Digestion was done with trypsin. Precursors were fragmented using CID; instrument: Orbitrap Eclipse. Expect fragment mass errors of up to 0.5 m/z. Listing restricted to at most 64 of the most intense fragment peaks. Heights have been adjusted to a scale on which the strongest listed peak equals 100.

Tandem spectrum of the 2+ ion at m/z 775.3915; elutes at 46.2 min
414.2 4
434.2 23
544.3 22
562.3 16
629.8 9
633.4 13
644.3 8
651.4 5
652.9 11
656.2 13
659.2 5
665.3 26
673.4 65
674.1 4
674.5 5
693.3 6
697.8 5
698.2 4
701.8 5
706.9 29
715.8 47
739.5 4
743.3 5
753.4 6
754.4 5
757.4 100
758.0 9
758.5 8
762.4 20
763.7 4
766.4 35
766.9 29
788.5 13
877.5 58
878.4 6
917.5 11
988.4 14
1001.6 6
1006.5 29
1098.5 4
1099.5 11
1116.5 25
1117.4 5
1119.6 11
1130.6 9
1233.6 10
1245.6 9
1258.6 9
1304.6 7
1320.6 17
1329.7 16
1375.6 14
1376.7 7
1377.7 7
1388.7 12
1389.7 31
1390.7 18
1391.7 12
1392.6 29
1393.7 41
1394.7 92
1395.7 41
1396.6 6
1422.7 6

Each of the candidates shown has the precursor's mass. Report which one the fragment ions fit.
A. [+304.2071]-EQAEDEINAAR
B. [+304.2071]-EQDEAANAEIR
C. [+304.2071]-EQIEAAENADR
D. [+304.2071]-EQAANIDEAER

Chosen: A ([+304.2071]-EQAEDEINAAR). The matched b and y ions number 16 for A, 7 for B, 5 for C and 7 for D.

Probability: 0.99
Fragment annotation:
| m/z | ion |
|---|---|
| 673.4 | y_6 |
| 788.5 | y_7 |
| 917.5 | y_8 |
| 988.4 | y_9 |
| 1116.5 | y_10 |
| 434.2 | b_1 |
| 562.3 | b_2 |
| 633.4 | b_3 |
| 762.4 | b_4 |
| 877.5 | b_5 |
| 1006.5 | b_6 |
| 1119.6 | b_7 |
| 1233.6 | b_8 |
| 1304.6 | b_9 |
| 1375.6 | b_10 |
| 414.2 | y_4-NH3 |
| 1098.5 | y_10-H2O |
| 1099.5 | y_10-NH3 |
| 544.3 | y_5 or b_2-H2O |
| 766.4 | prec-H2O^2 |
| 878.4 | b_5 iso1 |
| 1117.4 | y_10 iso1 |
| 1376.7 | b_10 iso1 |